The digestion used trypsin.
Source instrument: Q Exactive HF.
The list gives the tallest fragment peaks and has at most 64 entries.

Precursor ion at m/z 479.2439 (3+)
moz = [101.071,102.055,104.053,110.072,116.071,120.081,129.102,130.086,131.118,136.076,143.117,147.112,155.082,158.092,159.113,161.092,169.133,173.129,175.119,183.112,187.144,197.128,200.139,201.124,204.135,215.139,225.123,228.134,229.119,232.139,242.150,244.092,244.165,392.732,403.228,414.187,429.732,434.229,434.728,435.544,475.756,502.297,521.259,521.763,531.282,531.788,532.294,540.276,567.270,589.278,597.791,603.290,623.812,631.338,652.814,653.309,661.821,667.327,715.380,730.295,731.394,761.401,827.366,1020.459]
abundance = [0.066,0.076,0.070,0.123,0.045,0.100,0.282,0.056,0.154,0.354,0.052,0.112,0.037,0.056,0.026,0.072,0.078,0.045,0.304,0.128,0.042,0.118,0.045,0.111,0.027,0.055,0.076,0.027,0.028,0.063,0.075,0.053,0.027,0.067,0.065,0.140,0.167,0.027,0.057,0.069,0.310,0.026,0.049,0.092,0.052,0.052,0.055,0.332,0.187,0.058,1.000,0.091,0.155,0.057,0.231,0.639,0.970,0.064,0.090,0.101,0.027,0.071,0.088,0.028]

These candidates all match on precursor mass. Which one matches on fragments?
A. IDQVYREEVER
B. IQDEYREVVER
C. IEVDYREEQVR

B
Ion matches (b and y): 5 for A, 9 for B and 3 for C.

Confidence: very strong
Explained peaks:
101.07 Q immonium
102.06 E immonium
136.08 Y immonium
158.09 y1-17
175.12 y1
201.12 int(EV-28)
225.12 b2-17
229.12 int(EV)
242.15 b2
244.09 int(QD)
403.23 y3
475.76 y7^2
502.30 y4
540.28 y8^2
589.28 y9-17^2
597.79 y9^2
631.34 y5
652.81 y10-18^2
653.31 y10-17^2
661.82 y10^2